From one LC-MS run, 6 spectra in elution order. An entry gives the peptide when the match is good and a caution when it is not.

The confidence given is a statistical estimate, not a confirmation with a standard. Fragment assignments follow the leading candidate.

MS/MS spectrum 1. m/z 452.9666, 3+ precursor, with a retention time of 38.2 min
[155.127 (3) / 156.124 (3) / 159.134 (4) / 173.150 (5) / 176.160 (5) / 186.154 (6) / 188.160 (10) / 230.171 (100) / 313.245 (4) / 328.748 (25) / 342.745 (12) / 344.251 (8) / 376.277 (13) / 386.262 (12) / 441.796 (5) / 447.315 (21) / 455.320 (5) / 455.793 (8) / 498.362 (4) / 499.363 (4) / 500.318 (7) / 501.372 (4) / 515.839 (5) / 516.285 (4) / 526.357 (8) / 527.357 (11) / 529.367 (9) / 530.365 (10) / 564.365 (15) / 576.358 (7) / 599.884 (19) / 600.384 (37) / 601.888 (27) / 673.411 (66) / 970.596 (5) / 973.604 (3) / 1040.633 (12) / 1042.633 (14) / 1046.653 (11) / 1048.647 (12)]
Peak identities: -
Likeliest peptide: unassigned

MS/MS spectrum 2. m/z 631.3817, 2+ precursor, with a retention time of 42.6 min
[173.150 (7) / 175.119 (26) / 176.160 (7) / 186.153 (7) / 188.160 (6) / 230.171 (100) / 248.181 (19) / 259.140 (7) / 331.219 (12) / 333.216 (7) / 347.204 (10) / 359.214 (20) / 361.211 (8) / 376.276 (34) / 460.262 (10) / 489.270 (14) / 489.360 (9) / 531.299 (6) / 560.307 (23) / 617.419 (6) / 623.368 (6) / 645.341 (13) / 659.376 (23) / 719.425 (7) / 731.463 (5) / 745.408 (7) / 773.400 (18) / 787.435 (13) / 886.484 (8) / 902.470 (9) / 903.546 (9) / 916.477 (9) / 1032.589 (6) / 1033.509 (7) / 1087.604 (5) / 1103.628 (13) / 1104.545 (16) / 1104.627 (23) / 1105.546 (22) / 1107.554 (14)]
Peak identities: {"cleaved tag": 230.171, "y1": 376.276, "b1": 359.214, "b5": 773.400, "b4": 645.341, "a1": 331.219, "b2": 460.262, "y2": 489.360, "y6": 903.546, "b6": 886.484, "a5": 745.408, "b3": 531.299, "y3": 617.419, "y4": 731.463}
Likeliest peptide: [+229.1629]-ETANQLK[+229.1629]
Estimated probability: 85%
Mods: a TMT 6/10/11-plex tag on the N-terminus and a TMT 6/10/11-plex tag on K7; Bonds covered: 6 of 6
Likely also present: [+229.1629]-MQAVQEATR/2 at m/z 631.84, with y1 175.119, y3 347.204, b2 489.270, b3 560.307, b4 659.376, b5 787.435, y8 902.470, b6 916.477

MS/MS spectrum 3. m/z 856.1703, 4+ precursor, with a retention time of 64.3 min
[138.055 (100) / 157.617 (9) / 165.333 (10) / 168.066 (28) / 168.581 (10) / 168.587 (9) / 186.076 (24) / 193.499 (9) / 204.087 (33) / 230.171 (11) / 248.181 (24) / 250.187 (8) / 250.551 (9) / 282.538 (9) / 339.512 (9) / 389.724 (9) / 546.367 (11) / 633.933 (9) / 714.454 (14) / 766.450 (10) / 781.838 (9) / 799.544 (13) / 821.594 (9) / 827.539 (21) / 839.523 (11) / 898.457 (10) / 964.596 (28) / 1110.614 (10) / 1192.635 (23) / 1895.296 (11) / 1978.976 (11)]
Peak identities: -
Likeliest peptide: unassigned

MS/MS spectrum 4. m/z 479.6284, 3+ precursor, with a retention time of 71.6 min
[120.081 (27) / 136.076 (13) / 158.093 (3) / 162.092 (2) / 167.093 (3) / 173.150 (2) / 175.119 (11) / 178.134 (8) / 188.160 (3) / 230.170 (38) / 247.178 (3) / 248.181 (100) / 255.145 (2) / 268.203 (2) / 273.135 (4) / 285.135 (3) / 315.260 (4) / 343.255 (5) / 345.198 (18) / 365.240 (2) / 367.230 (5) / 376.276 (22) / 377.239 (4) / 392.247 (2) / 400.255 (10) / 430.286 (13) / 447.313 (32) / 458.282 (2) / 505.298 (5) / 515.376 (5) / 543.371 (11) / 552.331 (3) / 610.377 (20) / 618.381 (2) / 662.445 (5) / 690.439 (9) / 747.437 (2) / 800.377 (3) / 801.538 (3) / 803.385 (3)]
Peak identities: -
Likeliest peptide: unknown

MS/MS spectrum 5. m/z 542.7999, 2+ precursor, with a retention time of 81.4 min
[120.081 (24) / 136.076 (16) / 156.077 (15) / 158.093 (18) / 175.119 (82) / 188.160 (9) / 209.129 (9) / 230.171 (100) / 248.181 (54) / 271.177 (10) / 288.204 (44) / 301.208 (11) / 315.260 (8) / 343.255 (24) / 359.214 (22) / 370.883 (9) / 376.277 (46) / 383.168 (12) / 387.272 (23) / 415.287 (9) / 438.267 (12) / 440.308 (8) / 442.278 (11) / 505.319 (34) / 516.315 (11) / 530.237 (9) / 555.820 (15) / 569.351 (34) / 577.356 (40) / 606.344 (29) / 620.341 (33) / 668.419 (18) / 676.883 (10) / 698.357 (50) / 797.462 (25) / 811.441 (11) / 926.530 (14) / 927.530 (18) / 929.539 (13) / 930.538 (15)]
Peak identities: -
Likeliest peptide: no peptide assigned

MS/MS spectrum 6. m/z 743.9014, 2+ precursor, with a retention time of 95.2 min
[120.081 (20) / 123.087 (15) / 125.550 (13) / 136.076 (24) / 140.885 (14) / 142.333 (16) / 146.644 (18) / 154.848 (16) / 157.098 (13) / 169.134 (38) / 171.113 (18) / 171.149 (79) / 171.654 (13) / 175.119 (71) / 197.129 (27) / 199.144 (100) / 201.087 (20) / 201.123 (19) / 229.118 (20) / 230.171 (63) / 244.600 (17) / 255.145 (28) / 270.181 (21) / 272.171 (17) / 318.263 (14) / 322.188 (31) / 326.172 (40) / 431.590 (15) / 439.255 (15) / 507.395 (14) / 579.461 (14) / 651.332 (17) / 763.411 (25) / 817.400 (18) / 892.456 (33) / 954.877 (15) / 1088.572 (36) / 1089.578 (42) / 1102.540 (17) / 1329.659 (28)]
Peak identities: -
Likeliest peptide: not identified

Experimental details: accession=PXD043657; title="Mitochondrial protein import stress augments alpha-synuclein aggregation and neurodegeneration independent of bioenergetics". Organism of origin: Mus musculus. Experimental condition: material: spinal cord, Triton X-100 insoluble fraction; extract: 0.5% Triton X-100 insoluble fraction. Peptides were produced with trypsin as the protease. Note that the instrument was Orbitrap Fusion Lumos.